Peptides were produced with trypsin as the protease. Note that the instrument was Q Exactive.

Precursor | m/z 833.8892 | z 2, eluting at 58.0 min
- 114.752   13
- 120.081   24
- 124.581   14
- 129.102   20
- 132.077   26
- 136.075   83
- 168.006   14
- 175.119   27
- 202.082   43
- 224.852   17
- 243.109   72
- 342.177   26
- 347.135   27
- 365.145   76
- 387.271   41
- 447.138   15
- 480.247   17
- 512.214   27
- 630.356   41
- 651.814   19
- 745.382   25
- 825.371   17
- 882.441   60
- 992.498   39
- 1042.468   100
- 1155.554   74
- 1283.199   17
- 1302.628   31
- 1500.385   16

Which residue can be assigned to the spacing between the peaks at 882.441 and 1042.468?
They sit 160.027 apart, and that matches cysteine (C) with carbamidomethylation (residue mass 160.031).

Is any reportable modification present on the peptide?
Yes, report carbamidomethylation on C6.

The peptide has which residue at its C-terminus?
Arginine [R].

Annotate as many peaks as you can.
175.119: y(1)
387.271: y(3)
630.356: y(5)
745.382: y(6)
882.441: y(7)
1042.468: y(8)
1155.554: y(9)
1302.628: y(10)
651.814: y(10)^2+
202.082: b(2)
365.145: b(3)
512.214: b(4)
347.135: b(3)-H2O
825.371: p-NH3^2+
120.081: Imm-F
136.075: Imm-Y

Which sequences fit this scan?
1. NSYFIC[Carbamidomethyl]HDQDVIR | 0.99

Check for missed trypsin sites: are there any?
The peptide contains none.

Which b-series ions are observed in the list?
b2, b3 and b4.

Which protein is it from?
Phosphoglucomutase 2 (pgm2, A0A8C4IV70), residues 481 to 493.

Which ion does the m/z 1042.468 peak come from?
The peak at m/z 1042.468 is assigned to y(8), which represents the last 8 residues (CHDQDVIR), charge 1+.